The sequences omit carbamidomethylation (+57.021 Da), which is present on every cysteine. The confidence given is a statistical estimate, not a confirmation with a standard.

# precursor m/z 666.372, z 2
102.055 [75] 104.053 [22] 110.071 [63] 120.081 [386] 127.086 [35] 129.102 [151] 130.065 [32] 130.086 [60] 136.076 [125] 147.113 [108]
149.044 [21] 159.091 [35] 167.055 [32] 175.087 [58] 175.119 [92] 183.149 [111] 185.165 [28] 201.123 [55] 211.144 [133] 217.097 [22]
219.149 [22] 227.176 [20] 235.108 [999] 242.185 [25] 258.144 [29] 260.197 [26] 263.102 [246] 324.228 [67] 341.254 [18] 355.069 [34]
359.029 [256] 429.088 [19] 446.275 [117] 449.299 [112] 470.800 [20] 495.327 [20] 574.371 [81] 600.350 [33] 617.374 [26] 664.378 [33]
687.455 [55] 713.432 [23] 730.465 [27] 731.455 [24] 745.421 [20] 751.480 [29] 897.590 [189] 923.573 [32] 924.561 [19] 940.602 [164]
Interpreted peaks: y1 (147.113), y2 (260.197), y3 (446.275), y4 (617.374), y5 (730.465), y7 (940.602), y7++ (470.800), b2 (263.102), y1-H2O (129.102), y1-NH3 (130.086), y2-H2O (242.185), y4-NH3 (600.350), y5-NH3 (713.432), y7-NH3 (923.573), a2 (235.108), int PL-CO (183.149), int PL (211.144), int LI (227.176), int PLI (324.228), int PLIK[Carbamyl] (495.327), imm(E) (102.055), imm(F) (120.081), imm(W) (159.091)
Proposed sequence: DFEPLIK[Carbamyl]WLK (confidence 0.85)
Modified residues: carbamylation on K7 | Molecular formula: C65H98N14O16 | Monoisotopic mass: 1330.7285 Da | Matched intensity: 66% | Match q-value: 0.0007 | Protein: Histidine kinase/HSP90-like ATPase domain-containing protein (DPMN_005153, A0A9D4MS56) | Stretches of unproven order: D1-F2, P4-L5

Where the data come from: Organism of origin: Dreissena polymorpha. Protein cleavage by trypsin. Which instrument? Q Exactive.